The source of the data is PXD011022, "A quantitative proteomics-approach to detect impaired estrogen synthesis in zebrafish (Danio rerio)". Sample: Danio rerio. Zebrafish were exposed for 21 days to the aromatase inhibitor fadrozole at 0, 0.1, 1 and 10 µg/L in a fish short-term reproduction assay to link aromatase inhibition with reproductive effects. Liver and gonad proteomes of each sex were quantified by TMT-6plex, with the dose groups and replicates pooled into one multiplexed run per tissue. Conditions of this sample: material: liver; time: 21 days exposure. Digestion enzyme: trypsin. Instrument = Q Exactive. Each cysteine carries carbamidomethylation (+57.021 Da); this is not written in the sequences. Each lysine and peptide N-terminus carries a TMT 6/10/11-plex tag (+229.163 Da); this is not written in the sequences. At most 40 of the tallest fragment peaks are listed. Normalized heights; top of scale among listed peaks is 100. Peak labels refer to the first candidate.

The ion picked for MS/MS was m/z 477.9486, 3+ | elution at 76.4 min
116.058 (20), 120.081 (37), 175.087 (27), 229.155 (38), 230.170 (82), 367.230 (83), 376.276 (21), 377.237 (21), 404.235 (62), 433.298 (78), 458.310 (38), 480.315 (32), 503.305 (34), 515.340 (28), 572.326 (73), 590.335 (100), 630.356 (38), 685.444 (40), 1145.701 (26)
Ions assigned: 230.170 tag ion; 404.235 b2; 458.310 y4; 503.305 b3; 572.326 b4-H2O; 590.335 b4; 630.356 y6
Sequence: SSVSVIGDILGR
Conf.: toss-up, 55%
Close rivals: SSVSVLGDILGR (long shot, 35%)
The I/L forms fit the peaks equally well.
Neutral mass: 1430.824 Da